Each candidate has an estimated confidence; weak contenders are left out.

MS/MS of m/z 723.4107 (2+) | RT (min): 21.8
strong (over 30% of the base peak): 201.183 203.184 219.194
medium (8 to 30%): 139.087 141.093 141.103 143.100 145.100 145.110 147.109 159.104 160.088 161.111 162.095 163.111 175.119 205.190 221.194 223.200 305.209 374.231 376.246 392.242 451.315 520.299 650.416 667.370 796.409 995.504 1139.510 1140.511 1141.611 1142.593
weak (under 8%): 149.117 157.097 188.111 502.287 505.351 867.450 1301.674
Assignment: [+304.2054]-SQFEAQK[+304.2054] (confidence 99%)
Chemical formula: C50[13C]14H104N16[15N]2O19; Theoretical neutral mass: 1444.8136 Da; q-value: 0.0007; Source protein: Isocitrate dehydrogenase [NADP] cytoplasmic (IDH1, O75874)
Labelled peaks: 305.209 (cleaved tag), 392.242 (b1), 451.315 (y1), 502.287 (b2-H2O), 520.299 (b2), 650.416 (y3), 667.370 (b3), 796.409 (b4), 867.450 (b5), 995.504 (b6)

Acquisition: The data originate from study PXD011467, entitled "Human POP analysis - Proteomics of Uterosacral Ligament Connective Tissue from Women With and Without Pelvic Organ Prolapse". Sample source (organism): Homo sapiens. Recorded for this sample: material: uterosacral ligament connective tissue. Protease used: trypsin. What were the spectra measured on? Q Exactive.